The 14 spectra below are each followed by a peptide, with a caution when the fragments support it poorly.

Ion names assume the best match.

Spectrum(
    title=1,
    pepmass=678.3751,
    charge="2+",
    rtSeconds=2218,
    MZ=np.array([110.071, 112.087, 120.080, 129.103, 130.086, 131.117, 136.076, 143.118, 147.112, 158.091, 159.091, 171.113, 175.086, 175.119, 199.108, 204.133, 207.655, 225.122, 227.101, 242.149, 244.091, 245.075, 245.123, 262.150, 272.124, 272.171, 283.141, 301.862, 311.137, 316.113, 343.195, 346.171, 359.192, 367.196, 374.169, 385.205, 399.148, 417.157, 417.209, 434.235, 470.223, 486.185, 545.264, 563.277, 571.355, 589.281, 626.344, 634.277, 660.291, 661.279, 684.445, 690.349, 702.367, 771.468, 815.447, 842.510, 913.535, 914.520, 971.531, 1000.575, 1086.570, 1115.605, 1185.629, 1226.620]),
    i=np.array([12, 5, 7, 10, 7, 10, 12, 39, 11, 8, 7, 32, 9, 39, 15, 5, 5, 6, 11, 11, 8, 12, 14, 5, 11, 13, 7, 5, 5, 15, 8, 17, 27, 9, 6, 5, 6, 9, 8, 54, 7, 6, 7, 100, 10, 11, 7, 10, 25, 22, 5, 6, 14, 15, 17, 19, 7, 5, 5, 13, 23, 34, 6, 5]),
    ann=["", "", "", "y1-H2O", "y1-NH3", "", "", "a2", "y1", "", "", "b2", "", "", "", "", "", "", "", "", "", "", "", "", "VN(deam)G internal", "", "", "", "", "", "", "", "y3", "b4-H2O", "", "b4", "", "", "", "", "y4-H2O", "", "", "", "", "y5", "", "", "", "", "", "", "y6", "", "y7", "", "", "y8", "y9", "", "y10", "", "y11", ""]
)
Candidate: AVVN(deam)GVIITEPDK
Probability correct: 99%

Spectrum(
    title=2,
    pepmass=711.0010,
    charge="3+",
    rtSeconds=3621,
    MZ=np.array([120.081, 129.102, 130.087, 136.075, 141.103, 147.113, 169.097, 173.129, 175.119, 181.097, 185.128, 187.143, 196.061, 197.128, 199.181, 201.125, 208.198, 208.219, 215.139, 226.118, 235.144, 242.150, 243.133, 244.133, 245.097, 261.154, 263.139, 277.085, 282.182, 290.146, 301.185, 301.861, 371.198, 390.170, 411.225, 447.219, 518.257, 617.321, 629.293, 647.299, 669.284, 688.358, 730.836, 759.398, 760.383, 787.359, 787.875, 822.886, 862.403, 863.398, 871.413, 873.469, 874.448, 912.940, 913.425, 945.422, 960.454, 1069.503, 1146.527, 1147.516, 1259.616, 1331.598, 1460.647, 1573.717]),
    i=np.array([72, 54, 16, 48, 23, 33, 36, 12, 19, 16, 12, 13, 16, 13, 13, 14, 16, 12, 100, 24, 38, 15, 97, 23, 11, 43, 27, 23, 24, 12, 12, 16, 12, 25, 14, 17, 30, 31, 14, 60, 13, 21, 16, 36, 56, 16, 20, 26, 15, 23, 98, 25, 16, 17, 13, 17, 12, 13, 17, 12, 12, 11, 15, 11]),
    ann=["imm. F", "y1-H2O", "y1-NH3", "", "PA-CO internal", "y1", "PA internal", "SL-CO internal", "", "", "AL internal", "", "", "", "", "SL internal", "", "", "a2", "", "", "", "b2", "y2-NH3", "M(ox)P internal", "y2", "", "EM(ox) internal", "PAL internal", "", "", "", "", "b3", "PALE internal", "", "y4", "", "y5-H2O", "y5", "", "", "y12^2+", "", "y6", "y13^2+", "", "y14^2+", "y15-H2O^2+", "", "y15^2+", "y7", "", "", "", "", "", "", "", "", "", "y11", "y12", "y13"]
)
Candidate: LEM(ox)PALEDFSSLLEEQNK with a sodium ion in place of a proton (+21.982 Da); the site is not settled
Probability correct: 90%

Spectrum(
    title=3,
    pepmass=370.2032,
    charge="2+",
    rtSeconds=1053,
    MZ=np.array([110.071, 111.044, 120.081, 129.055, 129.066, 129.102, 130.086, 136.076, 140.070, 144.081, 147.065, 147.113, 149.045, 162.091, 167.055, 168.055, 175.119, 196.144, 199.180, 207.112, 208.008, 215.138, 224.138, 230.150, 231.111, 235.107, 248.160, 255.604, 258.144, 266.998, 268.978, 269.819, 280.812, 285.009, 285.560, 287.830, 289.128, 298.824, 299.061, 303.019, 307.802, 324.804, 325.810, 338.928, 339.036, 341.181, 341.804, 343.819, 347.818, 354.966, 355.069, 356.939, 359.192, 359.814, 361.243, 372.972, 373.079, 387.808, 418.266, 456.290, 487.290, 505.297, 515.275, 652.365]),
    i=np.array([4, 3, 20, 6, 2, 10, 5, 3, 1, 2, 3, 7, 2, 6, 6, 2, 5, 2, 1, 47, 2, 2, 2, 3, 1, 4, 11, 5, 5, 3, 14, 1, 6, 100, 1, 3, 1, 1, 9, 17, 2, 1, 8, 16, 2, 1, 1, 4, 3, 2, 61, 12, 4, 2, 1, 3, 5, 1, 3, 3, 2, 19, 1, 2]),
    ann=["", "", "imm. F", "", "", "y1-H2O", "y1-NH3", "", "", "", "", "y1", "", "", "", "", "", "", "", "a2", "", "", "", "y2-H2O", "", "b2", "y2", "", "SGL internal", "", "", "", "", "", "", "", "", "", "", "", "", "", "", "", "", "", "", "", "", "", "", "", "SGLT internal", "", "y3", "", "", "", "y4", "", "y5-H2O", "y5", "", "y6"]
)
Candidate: SFSGLTK
Probability correct: 95%

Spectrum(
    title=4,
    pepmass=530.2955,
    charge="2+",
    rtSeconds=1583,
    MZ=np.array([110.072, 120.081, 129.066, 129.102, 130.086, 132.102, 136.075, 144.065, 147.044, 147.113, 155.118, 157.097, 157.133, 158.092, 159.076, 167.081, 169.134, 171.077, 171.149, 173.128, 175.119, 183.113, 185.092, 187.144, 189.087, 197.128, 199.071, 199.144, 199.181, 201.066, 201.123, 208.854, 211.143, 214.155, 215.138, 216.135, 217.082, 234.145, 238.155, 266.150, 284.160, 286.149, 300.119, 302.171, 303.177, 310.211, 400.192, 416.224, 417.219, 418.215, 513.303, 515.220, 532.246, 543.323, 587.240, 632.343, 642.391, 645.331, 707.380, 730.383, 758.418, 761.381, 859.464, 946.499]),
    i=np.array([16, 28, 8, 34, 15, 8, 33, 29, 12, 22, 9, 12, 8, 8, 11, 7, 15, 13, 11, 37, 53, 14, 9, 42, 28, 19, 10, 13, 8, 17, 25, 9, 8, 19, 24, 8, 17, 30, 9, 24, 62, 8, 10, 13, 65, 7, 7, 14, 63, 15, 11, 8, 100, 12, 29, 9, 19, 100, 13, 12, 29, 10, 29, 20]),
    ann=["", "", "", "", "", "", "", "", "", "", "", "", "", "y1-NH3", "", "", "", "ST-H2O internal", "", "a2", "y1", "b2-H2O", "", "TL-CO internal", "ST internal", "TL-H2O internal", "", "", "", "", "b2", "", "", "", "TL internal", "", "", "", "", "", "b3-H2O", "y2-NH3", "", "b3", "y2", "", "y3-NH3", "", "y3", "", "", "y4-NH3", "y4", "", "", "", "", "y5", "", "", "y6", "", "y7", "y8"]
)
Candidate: LSTLLN(deam)NQR
Probability correct: 90%
Runners-up: LSTLLNN(deam)QR (5%)
Same sequence; the site is what is uncertain.

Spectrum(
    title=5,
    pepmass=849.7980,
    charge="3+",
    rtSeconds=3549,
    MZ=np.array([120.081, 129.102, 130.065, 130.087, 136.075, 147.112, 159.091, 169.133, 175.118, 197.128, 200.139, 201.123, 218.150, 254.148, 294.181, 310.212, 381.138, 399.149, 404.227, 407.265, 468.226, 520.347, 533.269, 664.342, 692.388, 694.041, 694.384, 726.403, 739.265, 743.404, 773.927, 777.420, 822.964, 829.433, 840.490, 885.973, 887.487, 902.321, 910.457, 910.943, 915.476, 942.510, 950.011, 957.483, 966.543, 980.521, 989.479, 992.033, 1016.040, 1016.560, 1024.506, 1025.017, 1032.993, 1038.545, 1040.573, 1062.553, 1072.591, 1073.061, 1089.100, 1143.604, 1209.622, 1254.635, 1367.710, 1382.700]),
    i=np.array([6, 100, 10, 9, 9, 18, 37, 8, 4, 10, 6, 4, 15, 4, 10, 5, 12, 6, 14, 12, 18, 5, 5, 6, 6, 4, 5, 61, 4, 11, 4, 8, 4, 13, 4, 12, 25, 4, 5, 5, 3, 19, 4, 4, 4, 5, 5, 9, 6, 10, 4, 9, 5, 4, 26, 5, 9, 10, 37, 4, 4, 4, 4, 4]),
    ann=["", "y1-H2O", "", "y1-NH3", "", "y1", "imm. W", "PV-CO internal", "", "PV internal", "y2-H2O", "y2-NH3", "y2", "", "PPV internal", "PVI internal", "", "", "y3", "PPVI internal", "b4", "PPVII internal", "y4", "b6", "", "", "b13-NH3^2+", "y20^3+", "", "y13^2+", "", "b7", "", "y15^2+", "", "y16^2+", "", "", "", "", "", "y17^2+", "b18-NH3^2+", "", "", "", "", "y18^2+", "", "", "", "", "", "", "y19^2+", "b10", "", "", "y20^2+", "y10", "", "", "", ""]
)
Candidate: C(pyrocam)VKPPVIIGDVSRPEAITVEWAK
Probability correct: 70%

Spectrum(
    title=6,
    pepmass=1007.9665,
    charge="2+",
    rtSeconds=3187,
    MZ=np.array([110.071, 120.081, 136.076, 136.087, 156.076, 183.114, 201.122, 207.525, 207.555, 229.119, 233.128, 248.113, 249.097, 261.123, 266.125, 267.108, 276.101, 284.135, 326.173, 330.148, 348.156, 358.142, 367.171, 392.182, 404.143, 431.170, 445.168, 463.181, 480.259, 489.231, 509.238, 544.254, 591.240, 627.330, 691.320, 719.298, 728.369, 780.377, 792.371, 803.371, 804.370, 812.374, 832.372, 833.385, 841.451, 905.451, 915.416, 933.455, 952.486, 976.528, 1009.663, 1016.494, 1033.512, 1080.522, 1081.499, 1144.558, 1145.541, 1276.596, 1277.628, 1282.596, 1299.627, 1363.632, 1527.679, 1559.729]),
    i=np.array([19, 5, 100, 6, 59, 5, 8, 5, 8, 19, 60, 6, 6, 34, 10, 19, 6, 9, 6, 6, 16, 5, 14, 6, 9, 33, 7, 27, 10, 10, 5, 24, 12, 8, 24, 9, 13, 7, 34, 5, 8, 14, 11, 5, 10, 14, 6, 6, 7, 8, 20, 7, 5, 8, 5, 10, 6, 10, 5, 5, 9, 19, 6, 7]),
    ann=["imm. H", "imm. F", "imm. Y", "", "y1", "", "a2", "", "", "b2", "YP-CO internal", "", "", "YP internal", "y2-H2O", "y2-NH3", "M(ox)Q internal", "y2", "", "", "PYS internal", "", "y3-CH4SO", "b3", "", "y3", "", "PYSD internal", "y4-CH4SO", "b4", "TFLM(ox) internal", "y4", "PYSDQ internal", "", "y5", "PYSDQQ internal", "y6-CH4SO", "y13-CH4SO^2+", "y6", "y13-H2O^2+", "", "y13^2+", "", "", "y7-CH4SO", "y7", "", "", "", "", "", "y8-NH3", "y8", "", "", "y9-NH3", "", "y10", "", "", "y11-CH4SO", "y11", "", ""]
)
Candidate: LDYPYSDQQLTFLM(ox)QH
Probability correct: 99%

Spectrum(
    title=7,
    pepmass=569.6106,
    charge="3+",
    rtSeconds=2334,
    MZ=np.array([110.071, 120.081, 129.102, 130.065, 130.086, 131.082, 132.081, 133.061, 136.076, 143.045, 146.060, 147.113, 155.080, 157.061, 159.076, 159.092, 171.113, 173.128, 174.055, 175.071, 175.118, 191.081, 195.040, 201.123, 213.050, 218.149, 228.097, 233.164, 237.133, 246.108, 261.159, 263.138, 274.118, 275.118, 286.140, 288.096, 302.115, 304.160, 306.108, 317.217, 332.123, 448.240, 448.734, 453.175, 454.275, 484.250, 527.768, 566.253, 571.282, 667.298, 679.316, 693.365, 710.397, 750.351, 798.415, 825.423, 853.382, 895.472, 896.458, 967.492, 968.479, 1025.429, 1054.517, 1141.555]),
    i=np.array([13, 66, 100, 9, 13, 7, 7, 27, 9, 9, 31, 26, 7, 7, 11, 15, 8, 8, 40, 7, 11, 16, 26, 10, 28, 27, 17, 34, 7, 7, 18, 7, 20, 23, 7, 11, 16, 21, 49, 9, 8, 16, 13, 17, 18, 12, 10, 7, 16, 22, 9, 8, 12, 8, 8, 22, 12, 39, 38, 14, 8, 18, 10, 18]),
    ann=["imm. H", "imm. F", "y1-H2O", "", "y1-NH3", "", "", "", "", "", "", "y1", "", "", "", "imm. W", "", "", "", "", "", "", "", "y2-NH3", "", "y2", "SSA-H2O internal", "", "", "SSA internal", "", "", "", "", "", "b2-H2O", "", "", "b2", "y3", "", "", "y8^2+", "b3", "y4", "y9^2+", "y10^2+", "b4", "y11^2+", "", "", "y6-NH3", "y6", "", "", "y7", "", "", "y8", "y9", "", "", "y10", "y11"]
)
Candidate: DW(kyn)FLSSAADQQHVAK
Probability correct: 85%

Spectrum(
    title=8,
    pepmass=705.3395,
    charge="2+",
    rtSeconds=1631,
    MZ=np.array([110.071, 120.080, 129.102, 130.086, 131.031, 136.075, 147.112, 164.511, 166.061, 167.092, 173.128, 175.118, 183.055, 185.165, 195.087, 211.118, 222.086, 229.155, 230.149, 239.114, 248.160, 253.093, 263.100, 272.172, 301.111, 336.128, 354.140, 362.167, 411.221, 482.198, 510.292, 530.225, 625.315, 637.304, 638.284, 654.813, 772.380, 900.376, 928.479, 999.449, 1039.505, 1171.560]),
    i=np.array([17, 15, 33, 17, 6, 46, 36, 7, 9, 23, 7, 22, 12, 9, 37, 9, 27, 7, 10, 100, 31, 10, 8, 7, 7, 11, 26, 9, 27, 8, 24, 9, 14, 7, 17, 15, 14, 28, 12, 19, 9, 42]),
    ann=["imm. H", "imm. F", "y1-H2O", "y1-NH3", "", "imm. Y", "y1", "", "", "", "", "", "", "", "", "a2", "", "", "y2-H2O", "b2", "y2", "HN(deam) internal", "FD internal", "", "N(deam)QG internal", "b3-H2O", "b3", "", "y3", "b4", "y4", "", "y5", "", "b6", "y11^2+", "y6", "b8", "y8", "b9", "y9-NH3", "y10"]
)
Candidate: THN(deam)QGVFDVYTK
Probability correct: 99%

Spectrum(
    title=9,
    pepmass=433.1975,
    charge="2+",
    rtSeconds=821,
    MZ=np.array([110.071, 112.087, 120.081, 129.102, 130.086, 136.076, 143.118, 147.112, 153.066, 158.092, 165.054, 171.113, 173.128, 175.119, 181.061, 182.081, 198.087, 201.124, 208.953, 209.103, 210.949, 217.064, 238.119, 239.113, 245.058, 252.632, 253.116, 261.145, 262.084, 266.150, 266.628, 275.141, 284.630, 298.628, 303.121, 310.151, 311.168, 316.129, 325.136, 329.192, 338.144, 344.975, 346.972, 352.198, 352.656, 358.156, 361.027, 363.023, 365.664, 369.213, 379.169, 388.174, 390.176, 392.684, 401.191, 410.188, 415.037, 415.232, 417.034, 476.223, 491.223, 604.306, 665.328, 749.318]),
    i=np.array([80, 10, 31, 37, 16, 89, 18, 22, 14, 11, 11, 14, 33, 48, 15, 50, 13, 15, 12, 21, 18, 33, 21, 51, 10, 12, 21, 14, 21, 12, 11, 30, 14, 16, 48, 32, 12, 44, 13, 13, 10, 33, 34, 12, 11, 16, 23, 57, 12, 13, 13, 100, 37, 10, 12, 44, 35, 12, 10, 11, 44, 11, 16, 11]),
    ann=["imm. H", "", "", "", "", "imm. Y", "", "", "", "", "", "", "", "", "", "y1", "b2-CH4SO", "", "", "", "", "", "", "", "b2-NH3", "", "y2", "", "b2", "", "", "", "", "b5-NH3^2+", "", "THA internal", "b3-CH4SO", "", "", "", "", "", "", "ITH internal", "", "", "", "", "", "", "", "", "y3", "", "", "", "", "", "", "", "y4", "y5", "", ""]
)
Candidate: M(ox)NITHAY
Probability correct: 99%

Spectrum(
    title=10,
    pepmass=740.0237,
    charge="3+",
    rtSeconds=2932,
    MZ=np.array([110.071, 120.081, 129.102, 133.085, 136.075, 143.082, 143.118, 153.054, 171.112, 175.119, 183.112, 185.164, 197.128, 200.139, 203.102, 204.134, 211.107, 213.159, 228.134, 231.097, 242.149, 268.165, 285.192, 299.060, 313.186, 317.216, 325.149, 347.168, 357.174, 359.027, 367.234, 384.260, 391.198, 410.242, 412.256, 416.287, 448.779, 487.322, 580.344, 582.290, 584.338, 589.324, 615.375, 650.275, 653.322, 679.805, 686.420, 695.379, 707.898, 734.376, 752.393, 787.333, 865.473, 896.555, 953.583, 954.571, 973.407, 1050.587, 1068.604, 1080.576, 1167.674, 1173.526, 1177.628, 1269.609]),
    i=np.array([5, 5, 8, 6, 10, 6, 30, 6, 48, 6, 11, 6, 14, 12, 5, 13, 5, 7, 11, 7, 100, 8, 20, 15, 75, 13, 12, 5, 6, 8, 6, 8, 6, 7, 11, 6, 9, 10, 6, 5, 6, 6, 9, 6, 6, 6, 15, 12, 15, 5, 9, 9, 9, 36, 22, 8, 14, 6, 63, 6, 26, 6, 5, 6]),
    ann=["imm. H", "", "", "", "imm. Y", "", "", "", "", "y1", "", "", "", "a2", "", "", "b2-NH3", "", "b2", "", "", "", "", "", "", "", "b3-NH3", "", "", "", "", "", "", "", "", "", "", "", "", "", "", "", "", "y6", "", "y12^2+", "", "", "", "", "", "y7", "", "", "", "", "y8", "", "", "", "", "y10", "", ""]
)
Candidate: QVNLEYLGQTVWHSDESGR
Probability correct: 90%

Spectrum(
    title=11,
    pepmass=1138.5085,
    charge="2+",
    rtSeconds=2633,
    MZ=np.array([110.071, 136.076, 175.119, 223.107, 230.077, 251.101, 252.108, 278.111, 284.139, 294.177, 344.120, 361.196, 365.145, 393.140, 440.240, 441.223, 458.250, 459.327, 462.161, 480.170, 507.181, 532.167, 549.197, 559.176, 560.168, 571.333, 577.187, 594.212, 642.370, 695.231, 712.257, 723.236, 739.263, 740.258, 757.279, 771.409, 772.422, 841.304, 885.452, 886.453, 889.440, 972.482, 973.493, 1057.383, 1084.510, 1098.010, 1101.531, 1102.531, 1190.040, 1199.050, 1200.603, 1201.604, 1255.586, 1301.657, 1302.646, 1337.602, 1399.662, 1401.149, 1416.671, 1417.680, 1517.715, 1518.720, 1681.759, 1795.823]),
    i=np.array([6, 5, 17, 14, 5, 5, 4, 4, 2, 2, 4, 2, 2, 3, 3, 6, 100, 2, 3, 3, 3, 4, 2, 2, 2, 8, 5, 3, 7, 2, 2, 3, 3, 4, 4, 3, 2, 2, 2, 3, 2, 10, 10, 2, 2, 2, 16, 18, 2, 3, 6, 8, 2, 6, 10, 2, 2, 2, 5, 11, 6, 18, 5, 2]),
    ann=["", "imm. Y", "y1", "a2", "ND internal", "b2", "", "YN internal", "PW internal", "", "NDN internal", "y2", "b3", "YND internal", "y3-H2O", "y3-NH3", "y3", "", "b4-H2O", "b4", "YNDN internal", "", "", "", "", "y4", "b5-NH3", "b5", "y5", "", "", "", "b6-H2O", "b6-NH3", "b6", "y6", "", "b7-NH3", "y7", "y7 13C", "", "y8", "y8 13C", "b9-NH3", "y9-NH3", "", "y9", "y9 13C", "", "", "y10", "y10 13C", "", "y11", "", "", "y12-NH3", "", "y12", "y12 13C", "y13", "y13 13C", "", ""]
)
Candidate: SYNDNYTDTVESNEAIPWR as its M+2 isotope
Probability correct: 99%

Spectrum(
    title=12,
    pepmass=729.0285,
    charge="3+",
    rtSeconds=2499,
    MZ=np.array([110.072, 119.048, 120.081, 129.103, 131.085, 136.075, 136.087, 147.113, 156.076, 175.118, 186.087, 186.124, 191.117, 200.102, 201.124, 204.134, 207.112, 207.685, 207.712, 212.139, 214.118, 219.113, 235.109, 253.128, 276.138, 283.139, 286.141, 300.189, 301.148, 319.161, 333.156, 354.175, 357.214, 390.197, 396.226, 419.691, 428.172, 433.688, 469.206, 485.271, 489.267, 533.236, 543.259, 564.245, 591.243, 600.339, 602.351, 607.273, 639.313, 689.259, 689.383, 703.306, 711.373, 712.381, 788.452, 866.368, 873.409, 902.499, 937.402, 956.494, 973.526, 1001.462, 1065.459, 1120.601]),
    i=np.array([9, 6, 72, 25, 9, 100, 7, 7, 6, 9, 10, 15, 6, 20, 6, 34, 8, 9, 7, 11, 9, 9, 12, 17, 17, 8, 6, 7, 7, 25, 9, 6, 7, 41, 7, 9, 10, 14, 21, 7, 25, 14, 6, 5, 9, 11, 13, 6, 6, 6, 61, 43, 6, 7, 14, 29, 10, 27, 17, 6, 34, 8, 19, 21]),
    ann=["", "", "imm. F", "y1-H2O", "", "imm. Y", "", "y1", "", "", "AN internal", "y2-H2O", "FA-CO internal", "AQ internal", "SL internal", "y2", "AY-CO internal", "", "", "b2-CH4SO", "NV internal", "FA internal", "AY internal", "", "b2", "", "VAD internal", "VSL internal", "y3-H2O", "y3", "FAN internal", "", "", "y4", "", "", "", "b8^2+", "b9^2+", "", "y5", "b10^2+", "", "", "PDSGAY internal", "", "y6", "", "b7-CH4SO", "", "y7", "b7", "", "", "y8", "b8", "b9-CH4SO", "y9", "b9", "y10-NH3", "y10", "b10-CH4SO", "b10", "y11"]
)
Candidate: M(ox)KPDSGAYAQFANVSLVADGK
Probability correct: 99%

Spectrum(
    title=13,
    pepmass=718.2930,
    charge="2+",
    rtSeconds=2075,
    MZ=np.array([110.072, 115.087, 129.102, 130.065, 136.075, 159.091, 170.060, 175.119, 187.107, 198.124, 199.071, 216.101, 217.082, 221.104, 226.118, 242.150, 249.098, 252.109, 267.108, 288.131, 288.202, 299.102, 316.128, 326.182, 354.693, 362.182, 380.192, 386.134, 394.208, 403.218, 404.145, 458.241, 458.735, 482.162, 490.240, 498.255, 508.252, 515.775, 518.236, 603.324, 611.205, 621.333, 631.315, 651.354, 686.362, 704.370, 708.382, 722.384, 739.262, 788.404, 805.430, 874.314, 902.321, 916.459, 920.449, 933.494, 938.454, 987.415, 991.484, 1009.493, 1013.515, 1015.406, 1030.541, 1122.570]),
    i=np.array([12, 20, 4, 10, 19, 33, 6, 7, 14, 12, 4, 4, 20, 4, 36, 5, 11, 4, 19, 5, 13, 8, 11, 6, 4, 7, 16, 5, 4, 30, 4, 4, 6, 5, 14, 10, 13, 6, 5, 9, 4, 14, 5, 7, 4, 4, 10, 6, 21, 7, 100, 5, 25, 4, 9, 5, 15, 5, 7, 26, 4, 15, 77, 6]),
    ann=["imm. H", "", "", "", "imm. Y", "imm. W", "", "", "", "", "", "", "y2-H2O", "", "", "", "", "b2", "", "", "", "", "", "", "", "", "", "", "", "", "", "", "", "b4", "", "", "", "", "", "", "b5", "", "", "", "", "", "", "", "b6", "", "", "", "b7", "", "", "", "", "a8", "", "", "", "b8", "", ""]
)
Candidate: HNDDEQYIWES
Probability correct: 80%

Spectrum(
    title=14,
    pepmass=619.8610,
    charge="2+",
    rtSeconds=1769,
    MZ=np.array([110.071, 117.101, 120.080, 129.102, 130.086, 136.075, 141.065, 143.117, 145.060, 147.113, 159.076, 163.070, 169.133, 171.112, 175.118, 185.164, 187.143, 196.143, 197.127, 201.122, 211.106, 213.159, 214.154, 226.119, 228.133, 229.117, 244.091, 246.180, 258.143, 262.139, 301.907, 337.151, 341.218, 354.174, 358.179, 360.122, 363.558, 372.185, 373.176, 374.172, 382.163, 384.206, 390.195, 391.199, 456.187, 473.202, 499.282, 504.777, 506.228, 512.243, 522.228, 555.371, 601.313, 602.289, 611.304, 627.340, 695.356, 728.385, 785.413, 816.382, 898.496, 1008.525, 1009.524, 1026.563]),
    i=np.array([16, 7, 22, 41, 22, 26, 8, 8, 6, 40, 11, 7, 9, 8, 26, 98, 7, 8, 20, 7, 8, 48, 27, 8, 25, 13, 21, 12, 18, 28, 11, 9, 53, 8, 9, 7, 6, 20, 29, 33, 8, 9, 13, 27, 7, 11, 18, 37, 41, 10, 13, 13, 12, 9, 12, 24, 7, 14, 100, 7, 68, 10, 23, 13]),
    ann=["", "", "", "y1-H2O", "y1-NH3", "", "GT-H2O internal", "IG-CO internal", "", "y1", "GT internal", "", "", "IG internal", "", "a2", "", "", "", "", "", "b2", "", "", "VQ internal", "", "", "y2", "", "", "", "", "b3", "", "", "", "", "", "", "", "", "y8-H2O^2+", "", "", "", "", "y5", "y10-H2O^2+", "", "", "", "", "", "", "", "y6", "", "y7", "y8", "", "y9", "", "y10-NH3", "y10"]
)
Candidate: IVQIGTQN(-nh3)GVVK
Probability correct: 70%

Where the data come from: enzyme=trypsin. Note that the data were acquired on Q Exactive with HCD fragmentation.